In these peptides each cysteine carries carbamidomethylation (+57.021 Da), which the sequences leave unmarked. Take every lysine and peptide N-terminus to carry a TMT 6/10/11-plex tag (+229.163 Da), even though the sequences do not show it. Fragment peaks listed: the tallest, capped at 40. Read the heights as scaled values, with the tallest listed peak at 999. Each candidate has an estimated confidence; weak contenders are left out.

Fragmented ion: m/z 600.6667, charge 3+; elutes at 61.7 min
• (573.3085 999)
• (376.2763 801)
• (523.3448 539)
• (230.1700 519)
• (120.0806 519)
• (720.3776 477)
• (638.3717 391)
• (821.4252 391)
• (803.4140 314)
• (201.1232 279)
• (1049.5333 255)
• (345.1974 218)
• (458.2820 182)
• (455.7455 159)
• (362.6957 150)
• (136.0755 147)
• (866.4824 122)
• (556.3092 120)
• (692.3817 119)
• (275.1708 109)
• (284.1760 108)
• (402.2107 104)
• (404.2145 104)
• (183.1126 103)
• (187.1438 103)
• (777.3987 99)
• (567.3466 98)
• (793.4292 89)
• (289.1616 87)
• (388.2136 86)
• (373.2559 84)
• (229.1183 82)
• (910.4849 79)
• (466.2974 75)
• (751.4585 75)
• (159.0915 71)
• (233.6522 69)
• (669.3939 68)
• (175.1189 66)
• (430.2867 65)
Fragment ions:
y1 376.28
y2 523.34
y3 638.37
y4 751.46
y5 866.48
b1 345.20
b2 458.28
b3 573.31
b4 720.38
b5 821.43
b7 1049.53
b5-H2O 803.41
a2 430.29
a4 692.38
a5 793.43
internal-LD-CO 201.12
internal-LD 229.12
imm. F 120.08
tag ion 230.17
Interpretation: DLDFTIDLDFK (prob. 99%)
Monoisotopic mass: 1798.9759 Da; Explained intensity: 76%; Bond coverage: 10 of 10

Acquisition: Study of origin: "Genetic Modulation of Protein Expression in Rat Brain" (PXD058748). Sample source (organism): Rattus norvegicus. The digesting enzyme was trypsin. Acquisition details: instrument Orbitrap Fusion, fragmentation HCD.